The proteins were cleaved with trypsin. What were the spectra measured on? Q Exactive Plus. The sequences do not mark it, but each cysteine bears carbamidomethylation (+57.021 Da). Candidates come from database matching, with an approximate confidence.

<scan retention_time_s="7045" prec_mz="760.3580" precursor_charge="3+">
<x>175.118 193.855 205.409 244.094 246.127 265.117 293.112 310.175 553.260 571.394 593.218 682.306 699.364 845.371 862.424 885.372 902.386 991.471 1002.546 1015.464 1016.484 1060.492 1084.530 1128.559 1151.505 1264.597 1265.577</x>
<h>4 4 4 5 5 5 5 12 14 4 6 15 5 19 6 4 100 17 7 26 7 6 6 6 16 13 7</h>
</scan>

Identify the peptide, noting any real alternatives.
LNDKLDYECLIGYENEYK
ID confidence: 99%
Alternatives: none

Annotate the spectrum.
244.094 int EN, 265.117 int YE-CO, 293.112 int YE, 310.175 y2+, 553.260 y4+, 682.306 y5+, 699.364 b6+, 845.371 y6+, 862.424 b7+, 885.372 y7-NH3+, 902.386 y7+, 991.471 b8+, 1015.464 y8+, 1128.559 y9+, 1151.505 b9+, 1264.597 b10+